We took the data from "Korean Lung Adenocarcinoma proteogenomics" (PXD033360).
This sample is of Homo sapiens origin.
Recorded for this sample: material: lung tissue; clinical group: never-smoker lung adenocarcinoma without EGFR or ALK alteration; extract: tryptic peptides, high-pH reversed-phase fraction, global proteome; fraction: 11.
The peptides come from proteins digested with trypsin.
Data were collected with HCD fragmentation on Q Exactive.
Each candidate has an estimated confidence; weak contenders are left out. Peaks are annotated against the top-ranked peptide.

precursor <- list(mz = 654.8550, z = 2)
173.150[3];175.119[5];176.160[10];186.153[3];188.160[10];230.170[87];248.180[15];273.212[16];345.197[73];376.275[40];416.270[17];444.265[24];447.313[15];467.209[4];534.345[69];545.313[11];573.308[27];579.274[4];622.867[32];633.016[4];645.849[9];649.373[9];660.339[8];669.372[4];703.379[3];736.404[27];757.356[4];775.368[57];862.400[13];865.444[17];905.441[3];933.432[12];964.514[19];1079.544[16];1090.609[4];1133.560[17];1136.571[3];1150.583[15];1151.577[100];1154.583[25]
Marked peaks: 376.275 y1; 447.313 y2; 534.345 y3; 649.373 y4; 736.404 y5; 865.444 y6; 964.514 y7; 345.197 b1; 444.265 b2; 573.308 b3; 660.339 b4; 775.368 b5; 862.400 b6; 933.432 b7; 757.356 b5-H2O; 416.270 a2; 545.313 a3; 905.441 a7; 645.849 parent-H2O++; 230.170 intact tag
Best hit: (+229.16)-DVESDSAK(+229.16)
Certainty: 99%
Modified residues: a TMT 6/10/11-plex tag on the N-terminus and a TMT 6/10/11-plex tag on K8; Molecular formula: C49[13C]8H95N11[15N]2O21; Precursor mass error: -1.5 ppm; Intensity explained: 65%; Backbone bonds with an ion: 7 of 7; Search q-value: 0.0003; Protein match: Protein disulfide-isomerase (P4HB, P07237); Location: 163-170; Taxon: Homo sapiens; Observed mass: 1307.695 Da